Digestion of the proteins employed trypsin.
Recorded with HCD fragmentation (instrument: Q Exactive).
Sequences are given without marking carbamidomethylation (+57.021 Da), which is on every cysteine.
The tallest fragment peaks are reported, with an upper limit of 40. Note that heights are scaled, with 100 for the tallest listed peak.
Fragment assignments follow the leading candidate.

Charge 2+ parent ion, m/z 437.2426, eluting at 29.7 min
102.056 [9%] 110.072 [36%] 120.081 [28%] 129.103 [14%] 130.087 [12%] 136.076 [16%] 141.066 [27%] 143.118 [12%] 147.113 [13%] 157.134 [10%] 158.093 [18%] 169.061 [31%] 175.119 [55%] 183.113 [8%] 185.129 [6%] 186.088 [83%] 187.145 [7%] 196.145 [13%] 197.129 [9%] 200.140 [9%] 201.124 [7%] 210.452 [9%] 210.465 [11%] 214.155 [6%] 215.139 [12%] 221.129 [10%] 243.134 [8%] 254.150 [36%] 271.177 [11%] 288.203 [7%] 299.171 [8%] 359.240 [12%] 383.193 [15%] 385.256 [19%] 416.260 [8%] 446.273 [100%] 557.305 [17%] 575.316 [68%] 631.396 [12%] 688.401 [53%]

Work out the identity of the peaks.
| m/z | ion |
|---|---|
| 446.273 | y4 |
| 186.088 | b2 |
| 575.316 | y5 |
| 175.119 | y1 |
| 688.401 | y6 |
| 169.061 | b2-NH3 |
| 158.093 | a2 |
| 557.305 | y5-H2O |
| 215.139 | int. LE-CO |
| 359.240 | y3 |
| 271.177 | a3 |
| 157.134 | int. AL-CO |
| 102.056 | imm E |
| 299.171 | b3 |
| 243.134 | int. LE |
| 288.203 | y2 |
| 185.129 | int. AL |

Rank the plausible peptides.
ANLESALR
Estimated confidence: 0.99

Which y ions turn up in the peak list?
y1, y2, y3, y4, y5 and y6.

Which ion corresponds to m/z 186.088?
m/z: 186.088 | Ion: b2 | Description: the first 2 residues (AN), charge 1+

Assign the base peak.
m/z 446.273 corresponds to y4, i.e. the last 4 residues (SALR), charge 1+.

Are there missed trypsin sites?
None present.